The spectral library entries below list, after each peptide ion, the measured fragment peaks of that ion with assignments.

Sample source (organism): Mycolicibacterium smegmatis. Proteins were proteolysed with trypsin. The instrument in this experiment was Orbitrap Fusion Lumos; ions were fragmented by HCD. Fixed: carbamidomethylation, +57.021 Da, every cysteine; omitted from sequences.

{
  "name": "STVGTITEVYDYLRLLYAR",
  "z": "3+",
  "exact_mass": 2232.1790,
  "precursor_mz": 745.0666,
  "mz": [161.092,168.625,171.076,174.965,189.086,216.485,230.157,230.170,270.144,325.222,410.200,428.211,534.319,540.503,579.440,591.835,624.337,673.362,722.898,787.418,837.942,894.484,945.005,965.014,973.518,1014.548,1023.052,1443.861],
  "relInt": [0.06,0.05,0.07,0.05,0.11,0.06,0.04,0.04,0.13,0.05,0.06,0.07,0.27,0.05,0.05,0.05,0.10,0.15,0.20,0.15,0.81,0.38,0.20,0.20,1.00,0.09,0.38,0.05],
  "annotation": ["a(2)","","b(2)-H2O","","b(2)","","","","b(3)-H2O","","","b(5)-H2O","y(8)^2+","","","y(9)^2+","","y(10)^2+","y(11)^2+","y(12)^2+","y(13)^2+","y(14)^2+","y(15)^2+","","y(16)^2+","y(17)-NH3^2+","y(17)^2+",""]
}
P(correct): 99%

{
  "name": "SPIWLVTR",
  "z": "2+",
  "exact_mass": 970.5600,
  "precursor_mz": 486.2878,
  "mz": [104.053,129.102,157.097,171.138,183.149,185.092,226.118,226.154,244.165,280.086,280.165,298.175,300.154,316.046,324.128,334.057,341.192,375.235,466.169,468.166,488.318,508.248,579.289,580.288,603.512,674.396,674.454,787.278,787.480],
  "relInt": [0.13,0.14,0.22,0.16,0.16,0.35,0.06,0.09,0.25,0.11,0.09,0.13,0.06,0.08,0.09,0.09,0.06,0.18,0.08,0.24,0.56,0.07,0.06,0.08,0.06,1.00,0.09,0.06,0.36],
  "annotation": ["","","a(2)","","","b(2)","","","","","b(3)-H2O","b(3)","","","","","","y(3)","","","y(4)","","","","","y(5)","","","y(6)"]
}
P(correct): 99%

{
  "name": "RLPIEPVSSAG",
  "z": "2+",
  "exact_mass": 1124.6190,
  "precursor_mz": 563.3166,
  "mz": [129.102,136.075,147.112,159.076,169.133,178.222,228.097,234.107,253.091,262.139,266.148,284.159,305.188,335.171,344.709,353.714,389.251,403.249,437.759,449.690,480.326,517.256,581.375,607.220,609.369,708.700,717.652,777.492,805.488,859.026,874.504,892.523,961.542,979.553,980.556,1019.085,1130.966],
  "relInt": [0.18,0.12,0.10,0.18,0.11,0.20,0.16,0.09,0.07,0.11,0.07,0.07,0.10,0.08,0.08,0.55,0.16,0.15,0.08,0.20,0.13,0.11,0.08,0.12,1.00,0.06,0.05,0.17,0.37,0.05,0.06,0.14,0.14,0.09,0.09,0.05,0.06],
  "annotation": ["","","","internal SA","","","","y(3)","","","internal PVS-H2O","internal PVS","b(5)^2+","","b(6)-H2O^2+","b(6)^2+","","b(7)^2+","b(8)-H2O^2+","","b(4)","y(6)","a(5)","","b(5)","","","a(7)","b(7)","","b(8)-H2O","b(8)","b(9)-H2O","b(9)","b(9) 13C","",""]
}
P(correct): 99%

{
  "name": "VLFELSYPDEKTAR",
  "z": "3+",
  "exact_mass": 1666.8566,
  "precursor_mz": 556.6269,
  "mz": [159.076,159.091,173.128,178.211,185.091,185.164,213.159,220.106,237.133,249.123,277.117,293.667,312.154,320.160,342.128,375.897,390.200,393.707,408.713,410.210,444.183,455.211,490.243,533.758,579.332,590.302,604.337,614.852,645.813,654.822,662.344,728.356,748.367,783.885,811.479,816.418,979.481,1011.491,1066.515,1179.595],
  "relInt": [0.13,0.12,0.11,0.31,0.11,0.65,0.36,0.10,0.33,0.24,0.44,0.11,0.08,0.24,0.09,0.07,0.14,0.12,0.57,0.08,0.08,0.09,0.21,0.18,0.14,0.41,0.12,0.20,0.11,0.15,0.18,0.32,0.41,0.11,0.09,1.00,0.17,0.08,0.21,0.14],
  "annotation": ["","","","","","a(2)","b(2)","","","internal FE-CO","internal FE","y(5)-H2O^2+","","","internal PDE","","internal LFE","","y(7)^2+","","","","y(8)^2+","y(9)^2+","","y(10)^2+","y(5)","","y(11)-H2O^2+","y(11)^2+","","y(12)^2+","","","","y(7)","y(8)","","y(9)","y(10)"]
}
P(correct): 99%